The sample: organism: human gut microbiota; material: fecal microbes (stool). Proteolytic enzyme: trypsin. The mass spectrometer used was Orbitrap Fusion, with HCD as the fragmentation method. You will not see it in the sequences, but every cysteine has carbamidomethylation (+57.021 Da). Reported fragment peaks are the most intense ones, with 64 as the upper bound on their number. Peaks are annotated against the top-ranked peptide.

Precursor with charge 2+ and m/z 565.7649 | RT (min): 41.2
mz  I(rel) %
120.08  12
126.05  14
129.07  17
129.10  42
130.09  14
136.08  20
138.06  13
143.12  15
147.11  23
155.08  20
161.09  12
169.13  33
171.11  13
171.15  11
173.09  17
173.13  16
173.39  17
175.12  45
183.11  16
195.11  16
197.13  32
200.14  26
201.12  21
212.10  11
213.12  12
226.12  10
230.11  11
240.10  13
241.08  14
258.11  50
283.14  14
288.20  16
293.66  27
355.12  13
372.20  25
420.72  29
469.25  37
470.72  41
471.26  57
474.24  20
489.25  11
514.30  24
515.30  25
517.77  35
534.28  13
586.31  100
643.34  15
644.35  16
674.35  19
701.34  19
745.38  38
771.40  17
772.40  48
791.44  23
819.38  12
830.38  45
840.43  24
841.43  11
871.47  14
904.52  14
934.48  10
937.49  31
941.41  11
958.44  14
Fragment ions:
* 155.08 = b2-H2O
* 173.09 = b2
* 175.12 = y1
* 283.14 = b3-H2O
* 293.66 = y4²⁺
* 470.72 = y7-H2O²⁺
* 489.25 = y3
* 586.31 = y4
* 701.34 = y5
* 830.38 = y6
* 941.41 = y7-NH3
* 958.44 = y7
Candidate sequences:
1. ATQEDPWQR: 0.99
Modified residues: none; Monoisotopic mass: 1129.5152 Da; Bond coverage: 6 of 8; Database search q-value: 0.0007
Looks chimeric with: AGEVQEPELR, 2+, precursor 564.29. Ions: b2 129.07, b3 258.11, y2 288.20, y4 514.30, y5 643.34, y6 771.40